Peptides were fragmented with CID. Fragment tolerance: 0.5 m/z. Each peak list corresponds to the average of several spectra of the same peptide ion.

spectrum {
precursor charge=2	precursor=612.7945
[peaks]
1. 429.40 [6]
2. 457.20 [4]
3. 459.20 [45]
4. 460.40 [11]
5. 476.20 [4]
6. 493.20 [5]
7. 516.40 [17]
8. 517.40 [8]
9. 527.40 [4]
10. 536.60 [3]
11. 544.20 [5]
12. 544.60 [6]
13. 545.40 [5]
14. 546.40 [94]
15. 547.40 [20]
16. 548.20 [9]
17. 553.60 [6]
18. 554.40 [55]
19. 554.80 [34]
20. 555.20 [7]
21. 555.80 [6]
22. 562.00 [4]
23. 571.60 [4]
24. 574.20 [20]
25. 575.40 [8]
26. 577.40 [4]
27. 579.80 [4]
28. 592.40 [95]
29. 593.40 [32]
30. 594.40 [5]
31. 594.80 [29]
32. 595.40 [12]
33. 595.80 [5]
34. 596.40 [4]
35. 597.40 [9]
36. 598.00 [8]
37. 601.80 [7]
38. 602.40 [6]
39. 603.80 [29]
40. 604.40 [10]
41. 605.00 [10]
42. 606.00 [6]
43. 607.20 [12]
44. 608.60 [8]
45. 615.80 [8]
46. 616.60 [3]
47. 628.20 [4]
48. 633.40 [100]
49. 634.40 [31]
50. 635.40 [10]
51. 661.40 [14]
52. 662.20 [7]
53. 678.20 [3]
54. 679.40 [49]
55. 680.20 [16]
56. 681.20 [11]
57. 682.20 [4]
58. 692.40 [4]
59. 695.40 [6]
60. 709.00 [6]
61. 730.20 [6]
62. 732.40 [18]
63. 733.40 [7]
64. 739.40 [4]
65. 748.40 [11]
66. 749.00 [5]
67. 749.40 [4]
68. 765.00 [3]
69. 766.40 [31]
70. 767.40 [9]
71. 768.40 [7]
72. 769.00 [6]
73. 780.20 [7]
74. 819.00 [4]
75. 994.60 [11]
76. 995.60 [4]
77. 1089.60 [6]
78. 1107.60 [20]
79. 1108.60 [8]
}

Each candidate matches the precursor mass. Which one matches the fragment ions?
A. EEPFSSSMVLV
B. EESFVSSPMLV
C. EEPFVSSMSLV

Answer: B

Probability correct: 0.99
Annotated peaks: y4 459.20, y5 546.40, y6 633.40, y7 732.40, b4 493.20, b5 592.40, b6 679.40, b7 766.40, b9 994.60, b10 1107.60, b6-H2O 661.40, b7-H2O 748.40, b10-H2O 1089.60, prec-H2O++ 603.80, y4 isotope 460.40, y5 isotope 547.40, b5 isotope 593.40, y6 isotope 634.40, y7 isotope 733.40, b7 isotope 767.40, b9 isotope 995.60, b10 isotope 1108.60